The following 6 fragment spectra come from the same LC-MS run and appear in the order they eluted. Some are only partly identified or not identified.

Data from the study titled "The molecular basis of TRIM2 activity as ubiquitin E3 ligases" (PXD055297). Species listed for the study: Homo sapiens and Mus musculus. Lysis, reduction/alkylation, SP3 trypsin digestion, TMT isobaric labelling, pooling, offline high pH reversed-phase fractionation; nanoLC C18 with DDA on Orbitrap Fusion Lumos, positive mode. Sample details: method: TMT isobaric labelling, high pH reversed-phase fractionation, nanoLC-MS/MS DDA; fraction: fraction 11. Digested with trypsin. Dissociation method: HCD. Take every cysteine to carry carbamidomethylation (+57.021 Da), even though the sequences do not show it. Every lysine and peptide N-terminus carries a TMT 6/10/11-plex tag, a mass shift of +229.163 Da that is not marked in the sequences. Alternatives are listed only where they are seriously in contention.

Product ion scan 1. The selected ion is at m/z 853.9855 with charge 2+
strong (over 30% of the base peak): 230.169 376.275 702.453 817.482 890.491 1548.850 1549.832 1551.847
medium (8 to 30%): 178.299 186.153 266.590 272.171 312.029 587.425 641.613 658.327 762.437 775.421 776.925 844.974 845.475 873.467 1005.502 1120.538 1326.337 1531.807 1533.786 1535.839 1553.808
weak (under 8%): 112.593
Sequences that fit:
#1 KDDQGNSQK 90%
Precursor error: -0.2 ppm
Bonds covered: 5 of 8
Protein's organism: Mus musculus
Fragment matches: {"y1 +K": 376.275, "y5": 762.437, "y6 +Q": 890.491, "y7 +D": 1005.502, "y8 +D": 1120.538, "b1 +K": 587.425, "b2 +D": 702.453, "b3 +D": 817.482, "y6-17": 873.467, "precursor-18^2+": 844.974, "precursor-17^2+": 845.475, "intact tag": 230.169}

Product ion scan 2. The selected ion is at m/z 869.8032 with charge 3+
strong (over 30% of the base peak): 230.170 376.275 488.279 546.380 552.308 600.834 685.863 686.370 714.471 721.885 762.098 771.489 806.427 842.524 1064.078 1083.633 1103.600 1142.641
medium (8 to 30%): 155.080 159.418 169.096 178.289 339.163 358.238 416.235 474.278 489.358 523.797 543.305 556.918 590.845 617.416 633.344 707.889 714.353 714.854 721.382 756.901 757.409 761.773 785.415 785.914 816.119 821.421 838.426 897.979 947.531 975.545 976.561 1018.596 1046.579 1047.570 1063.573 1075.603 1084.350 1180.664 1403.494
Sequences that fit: unassigned

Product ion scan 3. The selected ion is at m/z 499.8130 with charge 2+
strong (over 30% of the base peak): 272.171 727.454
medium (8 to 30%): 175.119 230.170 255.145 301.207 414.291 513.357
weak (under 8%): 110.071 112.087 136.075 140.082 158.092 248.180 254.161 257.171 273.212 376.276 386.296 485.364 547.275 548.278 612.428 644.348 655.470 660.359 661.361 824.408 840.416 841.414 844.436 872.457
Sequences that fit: not identified

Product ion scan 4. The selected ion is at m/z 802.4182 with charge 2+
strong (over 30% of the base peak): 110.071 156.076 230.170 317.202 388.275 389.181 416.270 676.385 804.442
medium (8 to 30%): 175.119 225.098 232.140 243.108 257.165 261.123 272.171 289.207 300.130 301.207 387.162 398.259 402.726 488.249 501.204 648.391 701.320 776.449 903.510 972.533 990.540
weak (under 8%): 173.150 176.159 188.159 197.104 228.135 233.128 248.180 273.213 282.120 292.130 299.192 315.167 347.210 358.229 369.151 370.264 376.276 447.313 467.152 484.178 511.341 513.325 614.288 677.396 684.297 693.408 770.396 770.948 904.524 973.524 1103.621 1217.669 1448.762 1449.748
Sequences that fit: no peptide assigned

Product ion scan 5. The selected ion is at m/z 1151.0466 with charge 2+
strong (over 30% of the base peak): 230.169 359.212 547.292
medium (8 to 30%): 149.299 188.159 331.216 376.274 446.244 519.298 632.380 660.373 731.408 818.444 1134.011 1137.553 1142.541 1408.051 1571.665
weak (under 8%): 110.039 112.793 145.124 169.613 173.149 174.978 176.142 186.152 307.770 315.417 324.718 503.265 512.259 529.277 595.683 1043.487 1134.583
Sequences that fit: unknown

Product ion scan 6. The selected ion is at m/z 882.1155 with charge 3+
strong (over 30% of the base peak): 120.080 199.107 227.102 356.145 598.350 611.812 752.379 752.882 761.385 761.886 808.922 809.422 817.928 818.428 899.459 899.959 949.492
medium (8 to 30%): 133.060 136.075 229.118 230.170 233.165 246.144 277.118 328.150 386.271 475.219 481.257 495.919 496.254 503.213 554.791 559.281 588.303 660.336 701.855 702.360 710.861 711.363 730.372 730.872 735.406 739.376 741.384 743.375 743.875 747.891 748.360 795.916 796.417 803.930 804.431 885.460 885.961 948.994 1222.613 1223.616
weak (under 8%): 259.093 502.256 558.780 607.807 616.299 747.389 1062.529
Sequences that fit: no confident match